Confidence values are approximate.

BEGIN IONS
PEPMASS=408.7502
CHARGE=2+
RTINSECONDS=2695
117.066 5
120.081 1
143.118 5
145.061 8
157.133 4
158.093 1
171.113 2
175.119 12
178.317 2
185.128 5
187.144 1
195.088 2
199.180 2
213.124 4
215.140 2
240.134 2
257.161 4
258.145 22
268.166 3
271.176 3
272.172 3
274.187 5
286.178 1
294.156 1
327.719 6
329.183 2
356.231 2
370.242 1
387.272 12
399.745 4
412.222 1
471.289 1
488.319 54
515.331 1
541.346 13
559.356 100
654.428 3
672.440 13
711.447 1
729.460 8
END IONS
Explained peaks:
m/z 175.119: y1 +R
m/z 274.187: y2 +V
m/z 387.272: y3 +L
m/z 488.319: y4 +T
m/z 559.356: y5 +A
m/z 672.440: y6 +L
m/z 729.460: y7 +G
m/z 145.061: b2 +SG
m/z 258.145: b3 +L
m/z 329.183: b4 +A
m/z 158.093: y1-NH3
m/z 257.161: y2-NH3
m/z 370.242: y3-NH3
m/z 471.289: y4-NH3
m/z 541.346: y5-H2O
m/z 271.176: y5-H2O++
m/z 654.428: y6-H2O
m/z 327.719: y6-H2O++
m/z 711.447: y7-H2O
m/z 356.231: y7-H2O++
m/z 240.134: b3-H2O
m/z 412.222: b5-H2O
m/z 117.066: a2
m/z 399.745: p-H2O++
m/z 143.118: int. GL-CO
m/z 157.133: int. LA-CO
m/z 171.113: int. GL
m/z 185.128: int. LA
m/z 187.144: int. TL-CO
m/z 215.140: int. TL
m/z 268.166: int. LAT-H2O
m/z 286.178: int. LAT
Leading candidate: SGLATLVR
Probability correct: 99%
Calculated monoisotopic mass: 815.4865 Da | Precursor error: -0.8 ppm | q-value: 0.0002 | Measured neutral mass: 815.486 Da

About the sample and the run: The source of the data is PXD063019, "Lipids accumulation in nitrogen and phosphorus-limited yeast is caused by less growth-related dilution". Organisms in this study: Yarrowia lipolytica and Rhodotorula toruloides. Conditions of this sample: strain: IFO0880; material: cells; method: label-free data-dependent acquisition, Orbitrap Fusion Lumos. The digesting enzyme was trypsin. Ions fragmented via HCD.